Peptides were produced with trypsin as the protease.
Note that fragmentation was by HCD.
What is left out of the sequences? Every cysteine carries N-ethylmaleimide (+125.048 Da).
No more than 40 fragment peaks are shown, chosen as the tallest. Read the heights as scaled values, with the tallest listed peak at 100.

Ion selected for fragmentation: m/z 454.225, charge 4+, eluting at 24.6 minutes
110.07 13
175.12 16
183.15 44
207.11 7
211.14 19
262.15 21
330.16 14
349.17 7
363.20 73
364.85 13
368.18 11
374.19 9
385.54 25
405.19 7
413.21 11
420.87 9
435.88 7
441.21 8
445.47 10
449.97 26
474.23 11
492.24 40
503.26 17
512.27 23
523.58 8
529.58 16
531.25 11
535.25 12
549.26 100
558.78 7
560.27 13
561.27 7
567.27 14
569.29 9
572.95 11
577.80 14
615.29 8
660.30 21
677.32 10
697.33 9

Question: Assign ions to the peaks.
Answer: y1 175.12 | y2 262.15 | y3 363.20 | y4 492.24 | y5 549.26 | y6 677.32 | y14^3 535.25 | y15^3 572.95 | b2 211.14 | b5 560.27 | b6 697.33 | b6^2 349.17 | b9^2 512.27 | b10^2 569.29 | y4-H2O 474.23 | y5-H2O 531.25 | y6-NH3 660.30 | y6-H2O^2 330.16 | b9-H2O^2 503.26 | a2 183.15 | prec-NH3^4 449.97 | internal PTNQ 441.21 | Imm-H 110.07

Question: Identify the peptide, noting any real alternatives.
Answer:
#1 PLSFDHKPTNQGETSR, 0.99

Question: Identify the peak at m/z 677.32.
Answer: m/z 677.32 is due to y6, that is, the last 6 residues (QGETSR), charge 1+.

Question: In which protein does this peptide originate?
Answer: protein-serine/threonine phosphatase (Rt10032_c13g5019, A0A511KKU1, Rhodotorula toruloides), residues 2183 to 2198 (shared; other genes: 2).

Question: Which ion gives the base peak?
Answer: It is y5 at m/z 549.26: the last 5 residues (GETSR), charge 1+.

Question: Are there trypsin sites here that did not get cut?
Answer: Missed sites: 0.